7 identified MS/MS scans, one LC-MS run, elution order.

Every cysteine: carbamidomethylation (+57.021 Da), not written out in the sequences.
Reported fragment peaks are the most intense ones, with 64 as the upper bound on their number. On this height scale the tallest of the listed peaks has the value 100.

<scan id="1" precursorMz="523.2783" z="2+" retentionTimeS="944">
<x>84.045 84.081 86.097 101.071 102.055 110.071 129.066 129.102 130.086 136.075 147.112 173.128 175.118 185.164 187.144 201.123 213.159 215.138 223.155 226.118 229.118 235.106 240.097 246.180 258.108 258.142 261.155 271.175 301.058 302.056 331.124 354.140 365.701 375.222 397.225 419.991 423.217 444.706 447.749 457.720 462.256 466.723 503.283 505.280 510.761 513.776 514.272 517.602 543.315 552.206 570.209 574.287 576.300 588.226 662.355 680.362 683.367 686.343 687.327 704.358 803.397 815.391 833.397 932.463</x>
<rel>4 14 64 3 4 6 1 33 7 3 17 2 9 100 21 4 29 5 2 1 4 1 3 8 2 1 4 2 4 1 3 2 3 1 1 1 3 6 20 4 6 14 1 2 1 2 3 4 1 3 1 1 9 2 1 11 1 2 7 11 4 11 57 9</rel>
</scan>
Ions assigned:
mz,ion
147.112,y1
246.180,y2
375.222,y3
462.256,y4
576.300,y5
704.358,y6
833.397,y7
932.463,y8
213.159,b2
129.102,y1-H2O
130.086,y1-NH3
686.343,y6-H2O
687.327,y6-NH3
815.391,y7-H2O
185.164,a2
514.272,prec-H2O++
201.123,internal-VE-CO
229.118,internal-VE
240.097,internal-EQ-H2O
258.108,internal-EQ
331.124,internal-NSE
84.045,imm(E-H2O)
84.081,imm(K-NH3)
86.097,imm(L/I)
101.071,imm(Q)
102.055,imm(E)
Candidates: {"LVEQNSEVK": "99%"}
Observed mass: 1044.542 Da
Order taken from the database: none

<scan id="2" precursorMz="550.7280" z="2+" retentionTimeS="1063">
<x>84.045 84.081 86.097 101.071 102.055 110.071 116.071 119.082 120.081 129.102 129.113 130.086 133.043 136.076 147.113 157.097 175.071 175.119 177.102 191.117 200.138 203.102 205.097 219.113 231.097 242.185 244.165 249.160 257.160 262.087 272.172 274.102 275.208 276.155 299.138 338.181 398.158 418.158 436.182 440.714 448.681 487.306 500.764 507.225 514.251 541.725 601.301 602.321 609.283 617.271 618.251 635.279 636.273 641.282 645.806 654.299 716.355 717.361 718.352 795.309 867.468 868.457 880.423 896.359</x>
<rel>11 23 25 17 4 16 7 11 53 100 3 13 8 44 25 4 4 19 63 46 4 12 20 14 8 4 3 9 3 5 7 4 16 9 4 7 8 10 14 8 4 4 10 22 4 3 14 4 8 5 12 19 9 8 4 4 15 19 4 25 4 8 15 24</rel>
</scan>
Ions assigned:
mz,ion
147.113,y1
276.155,y2
436.182,y3
507.225,y4
635.279,y5
795.309,y6
398.158,y6++
896.359,y7
448.681,y7++
205.097,b2
129.102,y1-H2O
130.086,y1-NH3
617.271,y5-H2O
618.251,y5-NH3
177.102,a2
541.725,prec-H2O++
84.045,imm(E-H2O)
84.081,imm(K-NH3)
101.071,imm(Q)
102.055,imm(E)
120.081,imm(F)
133.043,imm(C(cam))
Candidates: {"GFTCQACEK": "99%"}
Observed mass: 1099.441 Da
Order taken from the database: G1-F2

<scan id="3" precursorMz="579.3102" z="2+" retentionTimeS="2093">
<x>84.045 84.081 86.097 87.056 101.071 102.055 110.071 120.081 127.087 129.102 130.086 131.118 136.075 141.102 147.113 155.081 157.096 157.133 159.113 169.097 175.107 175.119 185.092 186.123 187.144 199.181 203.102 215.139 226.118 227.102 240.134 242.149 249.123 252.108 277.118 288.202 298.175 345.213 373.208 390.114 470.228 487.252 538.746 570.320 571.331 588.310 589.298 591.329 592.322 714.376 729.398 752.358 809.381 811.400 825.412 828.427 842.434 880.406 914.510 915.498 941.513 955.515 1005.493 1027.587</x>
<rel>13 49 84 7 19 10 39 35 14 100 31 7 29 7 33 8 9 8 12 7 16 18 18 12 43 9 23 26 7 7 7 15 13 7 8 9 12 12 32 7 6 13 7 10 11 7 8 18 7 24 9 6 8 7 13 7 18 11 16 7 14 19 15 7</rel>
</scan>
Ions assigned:
mz,ion
147.113,y1
373.208,y3
487.252,y4
714.376,y6
842.434,y7
955.515,y8
203.102,b2
129.102,y1-H2O
130.086,y1-NH3
470.228,y4-NH3
825.412,y7-NH3
185.092,b2-H2O
298.175,b3-H2O
175.107,a2
84.045,imm(E-H2O)
84.081,imm(K-NH3)
86.097,imm(L/I)
87.056,imm(N)
101.071,imm(Q)
102.055,imm(E)
Candidates: {"TTLQNLNPEK": "99%"}
Observed mass: 1156.606 Da
Order taken from the database: N5-L6, P8-E9

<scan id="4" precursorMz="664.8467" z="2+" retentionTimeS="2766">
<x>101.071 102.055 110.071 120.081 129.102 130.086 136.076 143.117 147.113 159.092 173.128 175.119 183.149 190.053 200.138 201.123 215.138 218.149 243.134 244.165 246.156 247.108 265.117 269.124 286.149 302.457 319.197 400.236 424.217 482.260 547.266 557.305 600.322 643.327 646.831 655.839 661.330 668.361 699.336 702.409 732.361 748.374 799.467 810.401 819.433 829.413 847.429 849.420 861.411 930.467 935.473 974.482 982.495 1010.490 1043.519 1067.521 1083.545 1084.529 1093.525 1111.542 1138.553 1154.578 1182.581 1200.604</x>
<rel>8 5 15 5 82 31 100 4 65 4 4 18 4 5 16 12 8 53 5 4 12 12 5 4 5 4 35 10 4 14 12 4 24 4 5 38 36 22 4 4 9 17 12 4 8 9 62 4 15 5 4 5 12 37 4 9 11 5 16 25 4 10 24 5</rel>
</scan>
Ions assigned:
mz,ion
147.113,y1
218.149,y2
319.197,y3
482.260,y4
668.361,y6
600.322,y10++
286.149,b2
661.330,b5
847.429,b7
424.217,b7++
1010.490,b8
1111.542,b9
1182.581,b10
129.102,y1-H2O
130.086,y1-NH3
200.138,y2-H2O
201.123,y2-NH3
269.124,b2-NH3
643.327,b5-H2O
829.413,b7-H2O
1093.525,b9-H2O
547.266,b9-H2O++
102.055,a1
819.433,a7
982.495,a8
1083.545,a9
1154.578,a10
655.839,prec-H2O++
247.108,internal-YT-H2O
265.117,internal-YT
120.081,imm(F)
136.076,imm(Y)
Candidates: {"ERLFDSVYTAK": "99%"}
Observed mass: 1327.679 Da
Order taken from the database: L3-D5, S6-V7

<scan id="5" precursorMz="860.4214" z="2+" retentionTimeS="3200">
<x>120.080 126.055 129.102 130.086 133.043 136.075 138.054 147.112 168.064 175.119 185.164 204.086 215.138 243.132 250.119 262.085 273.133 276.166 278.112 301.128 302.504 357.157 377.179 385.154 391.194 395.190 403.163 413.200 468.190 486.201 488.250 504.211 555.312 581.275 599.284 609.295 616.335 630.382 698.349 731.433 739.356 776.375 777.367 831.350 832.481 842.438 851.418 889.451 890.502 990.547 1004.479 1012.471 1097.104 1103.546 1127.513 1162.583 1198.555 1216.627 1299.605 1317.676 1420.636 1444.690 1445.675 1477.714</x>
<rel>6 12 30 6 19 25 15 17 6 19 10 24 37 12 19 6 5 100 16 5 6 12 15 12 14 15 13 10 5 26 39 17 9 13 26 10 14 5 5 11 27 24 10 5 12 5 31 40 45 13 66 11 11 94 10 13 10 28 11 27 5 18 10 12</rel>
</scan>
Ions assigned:
mz,ion
175.119,y1
276.166,y2
391.194,y3
488.250,y4
616.335,y5
776.375,y6
889.451,y7
1004.479,y8
1103.546,y9
1216.627,y10
1317.676,y11
1477.714,y12
739.356,y12++
243.132,b2
403.163,b3
504.211,b4
1444.690,b12
385.154,b3-H2O
486.201,b4-H2O
599.284,b5-H2O
698.349,b6-H2O
215.138,a2
851.418,prec-H2O++
262.085,internal-CT
133.043,imm(C(cam))
Candidates: {"EICTIVDLCKPDTR": "99%"}
Observed mass: 1718.828 Da
Order taken from the database: E1-I2

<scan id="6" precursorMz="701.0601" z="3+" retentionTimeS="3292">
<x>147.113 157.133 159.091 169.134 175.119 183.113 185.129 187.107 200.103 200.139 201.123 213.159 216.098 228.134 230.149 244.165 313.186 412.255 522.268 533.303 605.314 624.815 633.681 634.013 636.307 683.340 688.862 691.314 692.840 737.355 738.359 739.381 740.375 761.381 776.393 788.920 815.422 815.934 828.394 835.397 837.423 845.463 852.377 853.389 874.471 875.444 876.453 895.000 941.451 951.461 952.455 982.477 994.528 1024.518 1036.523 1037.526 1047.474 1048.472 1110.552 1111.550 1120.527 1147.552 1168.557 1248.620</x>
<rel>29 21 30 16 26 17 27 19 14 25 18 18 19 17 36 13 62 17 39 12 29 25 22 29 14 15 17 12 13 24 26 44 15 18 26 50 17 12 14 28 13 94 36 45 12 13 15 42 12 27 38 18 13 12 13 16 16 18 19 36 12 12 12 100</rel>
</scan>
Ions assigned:
mz,ion
147.113,y1
533.303,y4
776.393,y6
1248.620,y10
624.815,y10++
688.862,y11++
739.381,y12++
788.920,y13++
845.463,y14++
895.000,y15++
185.129,b2
313.186,b3
412.255,b4
157.133,a2
Candidates: {"LAQVLVTKPDFLNEETRK": "99%"}
Observed mass: 2100.158 Da
Order taken from the database: L1-A2, P9-L12, N13-E14, E15-R17

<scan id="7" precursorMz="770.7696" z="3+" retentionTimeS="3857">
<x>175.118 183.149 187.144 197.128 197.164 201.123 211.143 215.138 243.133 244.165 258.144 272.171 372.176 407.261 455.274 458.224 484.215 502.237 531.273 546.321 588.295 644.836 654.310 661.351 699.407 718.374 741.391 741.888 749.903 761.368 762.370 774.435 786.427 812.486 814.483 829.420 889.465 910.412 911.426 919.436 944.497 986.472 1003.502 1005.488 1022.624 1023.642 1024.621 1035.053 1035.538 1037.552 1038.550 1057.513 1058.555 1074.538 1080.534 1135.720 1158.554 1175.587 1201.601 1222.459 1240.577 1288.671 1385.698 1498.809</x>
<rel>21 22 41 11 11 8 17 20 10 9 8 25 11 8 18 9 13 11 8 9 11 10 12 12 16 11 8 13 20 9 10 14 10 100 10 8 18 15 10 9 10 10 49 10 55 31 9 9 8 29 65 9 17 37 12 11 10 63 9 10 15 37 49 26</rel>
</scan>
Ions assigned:
mz,ion
546.321,y5
661.351,y6
774.435,y7
889.465,y8
1003.502,y9
1074.538,y10
1175.587,y11
588.295,y11++
1288.671,y12
644.836,y12++
1498.809,y14
749.903,y14++
1035.053,y20++
699.407,b7
812.486,b8
455.274,b9++
1022.624,b10
1135.720,b11
986.472,y9-NH3
1057.513,y10-NH3
1158.554,y11-NH3
741.391,y14-NH3++
183.149,internal-LP-CO
187.144,internal-LT-CO
197.128,internal-LT-H2O
211.143,internal-LP
215.138,internal-LT
258.144,internal-SGL
741.888,y14-NH3++ M+1
Candidates: {"KIIAESGLPILTANDLDEAAKK": "99%"}
Observed mass: 2309.287 Da
Order taken from the database: K1-I2, I3-G7, E18-K22

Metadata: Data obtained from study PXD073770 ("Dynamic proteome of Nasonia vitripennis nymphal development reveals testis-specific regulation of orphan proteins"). The sample under study is from Nasonia vitripennis. Enzyme: trypsin. Analysis was carried out on Q Exactive HF.